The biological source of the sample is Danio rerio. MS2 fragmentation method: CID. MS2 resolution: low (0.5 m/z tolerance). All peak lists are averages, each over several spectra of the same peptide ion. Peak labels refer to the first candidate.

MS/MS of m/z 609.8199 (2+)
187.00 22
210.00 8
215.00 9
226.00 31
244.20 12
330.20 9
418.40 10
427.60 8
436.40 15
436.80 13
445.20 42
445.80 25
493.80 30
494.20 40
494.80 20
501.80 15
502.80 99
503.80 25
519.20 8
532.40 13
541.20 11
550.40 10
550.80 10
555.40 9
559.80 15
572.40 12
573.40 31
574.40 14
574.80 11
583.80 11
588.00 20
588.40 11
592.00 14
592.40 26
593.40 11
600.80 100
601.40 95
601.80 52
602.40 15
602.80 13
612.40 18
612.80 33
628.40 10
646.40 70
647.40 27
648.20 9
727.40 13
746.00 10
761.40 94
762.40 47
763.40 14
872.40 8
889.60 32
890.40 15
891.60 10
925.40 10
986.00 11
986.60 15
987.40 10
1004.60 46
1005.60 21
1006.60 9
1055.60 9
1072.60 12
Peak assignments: 418.40 [y4+]; 532.40 [y5+ +N]; 646.40 [y6+ +N]; 761.40 [y7+ +D]; 889.60 [y8+ +K]; 445.20 [y8++]; 1004.60 [y9+ +D]; 502.80 [y9++]; 330.20 [b3+ +TLD]; 573.40 [b5+ +KD]; 1072.60 [b10+]; 628.40 [y6-H2O+]; 986.60 [y9-H2O+]; 555.40 [b5-H2O+]; 1055.60 [b10-NH3+]; 600.80 [prec-H2O++]; 574.40 [b5+ 13C]; 647.40 [y6+ 13C]; 762.40 [y7+ 13C]; 890.40 [y8+ 13C]; 987.40 [y9-H2O+ 13C]; 1005.60 [y9+ 13C]
Putative peptide: TLDKDNNGTIK 0.99
Formula: C50H87N15O20
Explained intensity: 49%
Bonds covered: 7 of 10
Residues the ladder does not order: T1-L2, G8-I10